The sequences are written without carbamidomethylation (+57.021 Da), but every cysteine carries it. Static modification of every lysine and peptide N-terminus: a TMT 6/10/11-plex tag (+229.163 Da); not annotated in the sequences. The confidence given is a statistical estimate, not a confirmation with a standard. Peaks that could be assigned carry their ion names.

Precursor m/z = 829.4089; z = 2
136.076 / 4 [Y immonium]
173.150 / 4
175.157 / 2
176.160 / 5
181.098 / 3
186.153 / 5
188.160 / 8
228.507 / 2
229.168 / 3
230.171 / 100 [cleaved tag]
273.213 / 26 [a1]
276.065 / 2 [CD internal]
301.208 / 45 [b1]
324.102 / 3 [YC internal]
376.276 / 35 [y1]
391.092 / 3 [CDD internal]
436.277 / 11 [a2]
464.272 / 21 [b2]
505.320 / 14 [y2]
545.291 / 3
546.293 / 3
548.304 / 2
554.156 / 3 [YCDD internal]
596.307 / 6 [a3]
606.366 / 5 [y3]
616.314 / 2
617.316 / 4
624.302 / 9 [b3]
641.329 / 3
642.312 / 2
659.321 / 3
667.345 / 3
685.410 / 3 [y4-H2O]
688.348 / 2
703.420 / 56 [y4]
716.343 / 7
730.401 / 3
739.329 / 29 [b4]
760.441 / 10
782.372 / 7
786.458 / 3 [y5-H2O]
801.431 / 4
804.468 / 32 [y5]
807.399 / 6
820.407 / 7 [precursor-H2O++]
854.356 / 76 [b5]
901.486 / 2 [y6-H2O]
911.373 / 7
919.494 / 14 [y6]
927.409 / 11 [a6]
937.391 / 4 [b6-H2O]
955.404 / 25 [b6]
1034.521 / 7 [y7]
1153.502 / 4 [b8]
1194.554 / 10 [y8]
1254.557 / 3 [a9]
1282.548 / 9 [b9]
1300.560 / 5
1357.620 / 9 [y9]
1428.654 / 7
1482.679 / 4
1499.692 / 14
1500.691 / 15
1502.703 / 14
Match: AYCDDTPTEK
How sure: 99%
Theoretical neutral mass: 1656.8071 Da
Share of listed intensity explained: 78%
Backbone bonds with an ion: 9 of 9
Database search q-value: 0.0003
From protein: Glutamate--tRNA ligase, cytoplasmic (GUS1, P46655)
Species: Saccharomyces cerevisiae
Observed mass: 1656.803 Da

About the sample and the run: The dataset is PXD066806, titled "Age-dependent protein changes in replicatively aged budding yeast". Taxon: Saccharomyces cerevisiae. Nuclei isolated with a kit, bead-beaten in urea buffer, reduced, alkylated, methanol/chloroform precipitated, trypsin digested, C18 desalted, TMT labelled and pooled; nano C18 LC, 2 h gradient, Q Exactive HF-X, HCD MS2. Sample conditions: strain: BY4743 (diploid); material: isolated nuclei. Digestion: trypsin.